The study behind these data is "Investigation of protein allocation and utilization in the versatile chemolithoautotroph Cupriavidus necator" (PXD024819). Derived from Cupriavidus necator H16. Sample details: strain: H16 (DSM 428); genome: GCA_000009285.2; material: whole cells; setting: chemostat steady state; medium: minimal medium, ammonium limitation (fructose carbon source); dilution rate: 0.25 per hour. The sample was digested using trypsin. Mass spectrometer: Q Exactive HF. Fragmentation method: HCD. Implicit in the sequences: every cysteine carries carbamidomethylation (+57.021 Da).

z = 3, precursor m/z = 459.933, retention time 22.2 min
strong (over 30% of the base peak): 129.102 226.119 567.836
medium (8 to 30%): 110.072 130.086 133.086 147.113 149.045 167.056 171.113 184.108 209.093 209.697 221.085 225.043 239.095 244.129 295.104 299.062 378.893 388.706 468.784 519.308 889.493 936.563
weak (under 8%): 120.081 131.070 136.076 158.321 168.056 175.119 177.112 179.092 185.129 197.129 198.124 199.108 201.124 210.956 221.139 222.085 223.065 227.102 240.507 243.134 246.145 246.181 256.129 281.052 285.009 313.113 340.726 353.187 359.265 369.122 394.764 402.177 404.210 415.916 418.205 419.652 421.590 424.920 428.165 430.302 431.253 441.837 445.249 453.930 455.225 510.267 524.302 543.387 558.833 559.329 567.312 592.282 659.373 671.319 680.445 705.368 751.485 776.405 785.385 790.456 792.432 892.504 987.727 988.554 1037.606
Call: DKPTGQAHLALVK, 99%
Modified residues: none | Formula: C61H104N18O18 | Matched intensity: 52% | Backbone bonds with an ion: 11 of 12 | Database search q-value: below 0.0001
Peak annotations: {"110.072": "H immonium", "129.102": "y1-18", "130.086": "y1-17", "147.113": "y1", "226.119": "b2-18", "227.102": "b2-17", "244.129": "b2", "246.181": "y2", "256.129": "int PTG", "340.726": "y6^2", "359.265": "y3", "378.893": "y11^3", "418.205": "b8^2", "421.590": "y12^3", "430.302": "y4", "453.930": "precursor-18^3", "455.225": "int PTGQA", "468.784": "y9^2", "510.267": "b10^2", "519.308": "y10^2", "543.387": "y5", "558.833": "y11-18^2", "559.329": "y11-18^2 isotope", "567.836": "y11^2", "592.282": "int PTGQAH", "680.445": "y6", "751.485": "y7", "936.563": "y9", "1037.606": "y10"}